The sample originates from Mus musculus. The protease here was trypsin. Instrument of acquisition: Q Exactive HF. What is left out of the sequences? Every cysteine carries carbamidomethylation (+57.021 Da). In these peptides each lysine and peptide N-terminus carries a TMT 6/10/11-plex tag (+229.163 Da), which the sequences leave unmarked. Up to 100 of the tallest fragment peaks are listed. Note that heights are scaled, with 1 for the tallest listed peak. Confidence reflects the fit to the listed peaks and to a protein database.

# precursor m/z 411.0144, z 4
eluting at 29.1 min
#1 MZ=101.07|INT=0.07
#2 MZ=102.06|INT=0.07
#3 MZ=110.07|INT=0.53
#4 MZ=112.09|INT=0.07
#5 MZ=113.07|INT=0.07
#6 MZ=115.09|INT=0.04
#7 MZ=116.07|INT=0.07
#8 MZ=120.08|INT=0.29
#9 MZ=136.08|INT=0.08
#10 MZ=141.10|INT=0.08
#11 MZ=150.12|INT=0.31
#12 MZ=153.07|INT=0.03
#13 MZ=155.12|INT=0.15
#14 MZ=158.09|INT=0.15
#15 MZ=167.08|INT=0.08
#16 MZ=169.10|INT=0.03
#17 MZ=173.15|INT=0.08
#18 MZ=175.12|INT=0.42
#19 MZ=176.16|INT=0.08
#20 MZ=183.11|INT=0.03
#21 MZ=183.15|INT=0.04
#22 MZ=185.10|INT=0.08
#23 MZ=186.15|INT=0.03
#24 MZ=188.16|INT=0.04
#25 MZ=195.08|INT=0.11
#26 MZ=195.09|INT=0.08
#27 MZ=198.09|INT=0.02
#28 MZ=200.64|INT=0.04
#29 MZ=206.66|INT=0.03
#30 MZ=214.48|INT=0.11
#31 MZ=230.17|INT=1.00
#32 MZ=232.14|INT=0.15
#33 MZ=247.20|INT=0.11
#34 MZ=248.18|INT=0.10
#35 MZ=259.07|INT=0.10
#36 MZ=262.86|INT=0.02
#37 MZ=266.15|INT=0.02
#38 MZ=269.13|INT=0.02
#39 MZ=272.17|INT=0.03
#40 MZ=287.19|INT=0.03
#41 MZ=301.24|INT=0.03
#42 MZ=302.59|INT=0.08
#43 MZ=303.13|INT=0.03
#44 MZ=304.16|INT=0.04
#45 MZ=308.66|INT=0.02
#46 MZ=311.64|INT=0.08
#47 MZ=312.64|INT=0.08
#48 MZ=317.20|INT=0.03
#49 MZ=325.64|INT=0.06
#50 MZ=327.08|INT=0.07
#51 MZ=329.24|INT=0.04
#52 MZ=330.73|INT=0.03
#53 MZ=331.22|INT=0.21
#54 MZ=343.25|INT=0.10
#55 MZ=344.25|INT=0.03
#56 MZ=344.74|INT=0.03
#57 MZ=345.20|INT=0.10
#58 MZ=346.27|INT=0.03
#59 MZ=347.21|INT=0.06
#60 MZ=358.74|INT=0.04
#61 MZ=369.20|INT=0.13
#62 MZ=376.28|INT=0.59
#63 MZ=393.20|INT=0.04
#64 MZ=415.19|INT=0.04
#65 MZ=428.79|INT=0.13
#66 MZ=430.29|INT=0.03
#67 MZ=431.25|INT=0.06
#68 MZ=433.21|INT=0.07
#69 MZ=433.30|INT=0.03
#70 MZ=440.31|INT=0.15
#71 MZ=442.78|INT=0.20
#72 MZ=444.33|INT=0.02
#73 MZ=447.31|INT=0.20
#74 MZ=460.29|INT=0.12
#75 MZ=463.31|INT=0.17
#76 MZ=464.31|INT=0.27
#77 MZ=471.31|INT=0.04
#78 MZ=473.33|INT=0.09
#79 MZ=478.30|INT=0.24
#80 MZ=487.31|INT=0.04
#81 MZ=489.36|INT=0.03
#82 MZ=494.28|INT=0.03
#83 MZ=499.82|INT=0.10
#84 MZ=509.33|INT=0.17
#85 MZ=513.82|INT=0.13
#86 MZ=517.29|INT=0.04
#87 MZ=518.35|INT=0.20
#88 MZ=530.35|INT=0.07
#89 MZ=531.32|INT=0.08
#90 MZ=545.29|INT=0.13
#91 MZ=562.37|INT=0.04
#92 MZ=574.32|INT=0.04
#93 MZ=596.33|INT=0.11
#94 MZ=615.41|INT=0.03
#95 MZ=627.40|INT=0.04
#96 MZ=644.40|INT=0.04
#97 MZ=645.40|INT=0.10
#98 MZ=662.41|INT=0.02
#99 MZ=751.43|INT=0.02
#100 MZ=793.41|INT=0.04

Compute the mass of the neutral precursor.
Evaluating 4 × (m/z − 1.00728) gives 1640.028 Da.

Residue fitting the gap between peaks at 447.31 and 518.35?
The match is alanine (A): gap 71.04, residue mass 71.04.

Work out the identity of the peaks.
- y1 +K, 376.28
- y2 +A, 447.31
- y3 +A, 518.35
- y4 +P, 615.41
- b2 2+ +EK, 358.74
- b4 2+ +PA, 442.78
- b5 2+ +A, 478.30
- b6 2+ +A, 513.82
- y2-NH3, 430.29
- a1, 331.22
- imm. E, 102.06
- tag ion, 230.17

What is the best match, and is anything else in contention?
EKPAAAPAAK (high)